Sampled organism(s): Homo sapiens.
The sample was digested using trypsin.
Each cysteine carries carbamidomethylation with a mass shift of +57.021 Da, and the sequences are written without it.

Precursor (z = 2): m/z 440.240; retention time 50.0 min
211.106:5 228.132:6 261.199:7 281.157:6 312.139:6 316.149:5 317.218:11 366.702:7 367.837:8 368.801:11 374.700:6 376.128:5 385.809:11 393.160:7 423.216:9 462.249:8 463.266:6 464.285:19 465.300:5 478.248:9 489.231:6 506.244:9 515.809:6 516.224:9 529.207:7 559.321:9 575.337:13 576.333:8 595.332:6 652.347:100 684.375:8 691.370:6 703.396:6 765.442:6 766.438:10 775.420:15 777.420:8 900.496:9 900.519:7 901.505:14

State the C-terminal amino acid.
Lysine (K)

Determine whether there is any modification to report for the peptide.
No modifications to list.

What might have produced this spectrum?
NLGMFGIK
Probability: 99%
Lower-ranked matches: none

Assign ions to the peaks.
317.218: y3, 464.285: y4, 595.332: y5, 652.347: y6, 765.442: y7, 228.132: b2, 374.700: y7-NH3++, 211.106: b2-NH3, 393.160: int(GMFG)